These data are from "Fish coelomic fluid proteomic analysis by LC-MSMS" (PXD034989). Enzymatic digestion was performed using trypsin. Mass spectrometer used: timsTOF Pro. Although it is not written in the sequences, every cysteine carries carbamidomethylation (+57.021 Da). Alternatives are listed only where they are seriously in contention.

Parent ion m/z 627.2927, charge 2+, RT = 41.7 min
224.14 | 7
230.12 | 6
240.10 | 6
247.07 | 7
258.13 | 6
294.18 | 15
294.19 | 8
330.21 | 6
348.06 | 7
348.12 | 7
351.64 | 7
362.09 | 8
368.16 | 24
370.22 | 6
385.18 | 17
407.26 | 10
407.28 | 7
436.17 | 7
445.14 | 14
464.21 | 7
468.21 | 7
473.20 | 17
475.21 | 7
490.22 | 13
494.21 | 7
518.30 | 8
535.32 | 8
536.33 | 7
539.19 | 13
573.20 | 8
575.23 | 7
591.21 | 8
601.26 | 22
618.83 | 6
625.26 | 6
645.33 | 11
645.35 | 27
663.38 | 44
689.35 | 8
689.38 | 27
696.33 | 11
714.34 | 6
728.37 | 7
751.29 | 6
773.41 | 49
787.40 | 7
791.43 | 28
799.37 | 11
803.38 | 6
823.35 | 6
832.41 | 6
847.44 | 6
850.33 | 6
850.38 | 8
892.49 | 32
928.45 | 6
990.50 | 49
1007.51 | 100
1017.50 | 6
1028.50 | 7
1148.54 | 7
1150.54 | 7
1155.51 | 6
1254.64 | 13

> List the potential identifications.
DMDTQQQLFK [99%]

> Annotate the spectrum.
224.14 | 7 [?]
230.12 | 6 [?]
240.10 | 6 [?]
247.07 | 7 [b2]
258.13 | 6 [?]
294.18 | 15 [y2]
294.19 | 8 [?]
330.21 | 6 [?]
348.06 | 7 [?]
348.12 | 7 [internal MDT]
351.64 | 7 [?]
362.09 | 8 [b3]
368.16 | 24 [?]
370.22 | 6 [?]
385.18 | 17 [internal QQQ]
407.26 | 10 [y3]
407.28 | 7 [?]
436.17 | 7 [?]
445.14 | 14 [b4-H2O]
464.21 | 7 [?]
468.21 | 7 [?]
473.20 | 17 [internal DTQQ]
475.21 | 7 [?]
490.22 | 13 [?]
494.21 | 7 [?]
518.30 | 8 [y4-NH3]
535.32 | 8 [y4]
536.33 | 7 [?]
539.19 | 13 [?]
573.20 | 8 [b5-H2O]
575.23 | 7 [?]
591.21 | 8 [b5]
601.26 | 22 [?]
618.83 | 6 [?]
625.26 | 6 [?]
645.33 | 11 [?]
645.35 | 27 [?]
663.38 | 44 [y5]
689.35 | 8 [?]
689.38 | 27 [?]
696.33 | 11 [?]
714.34 | 6 [?]
728.37 | 7 [?]
751.29 | 6 [?]
773.41 | 49 [?]
787.40 | 7 [?]
791.43 | 28 [y6]
799.37 | 11 [?]
803.38 | 6 [?]
823.35 | 6 [?]
832.41 | 6 [?]
847.44 | 6 [?]
850.33 | 6 [?]
850.38 | 8 [?]
892.49 | 32 [y7]
928.45 | 6 [?]
990.50 | 49 [y8-NH3]
1007.51 | 100 [y8]
1017.50 | 6 [?]
1028.50 | 7 [?]
1148.54 | 7 [?]
1150.54 | 7 [?]
1155.51 | 6 [?]
1254.64 | 13 [?]